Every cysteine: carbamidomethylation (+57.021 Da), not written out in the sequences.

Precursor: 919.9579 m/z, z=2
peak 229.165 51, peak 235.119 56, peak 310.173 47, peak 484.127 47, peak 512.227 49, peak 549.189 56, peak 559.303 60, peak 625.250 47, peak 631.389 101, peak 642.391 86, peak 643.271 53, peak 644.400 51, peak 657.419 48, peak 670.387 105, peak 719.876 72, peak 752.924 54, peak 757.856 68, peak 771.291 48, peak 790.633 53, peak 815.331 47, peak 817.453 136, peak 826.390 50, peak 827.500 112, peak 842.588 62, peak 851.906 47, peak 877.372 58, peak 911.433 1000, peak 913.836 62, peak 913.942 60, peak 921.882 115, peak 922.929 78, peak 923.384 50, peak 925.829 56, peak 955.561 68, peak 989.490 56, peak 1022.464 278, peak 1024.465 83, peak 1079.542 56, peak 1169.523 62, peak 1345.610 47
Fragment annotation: 670.387 [b5]; 817.453 [b6]; 1022.464 [y9]
Top candidate: KLEWLFPETTANFDK (prob. 60%)
Measured neutral mass: 1837.901 Da

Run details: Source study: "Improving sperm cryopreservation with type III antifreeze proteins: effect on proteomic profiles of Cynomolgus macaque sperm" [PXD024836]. Conditions of this sample: organism: Macaca fascicularis; material: sperm. The digesting enzyme was trypsin. Which instrument? timsTOF Pro.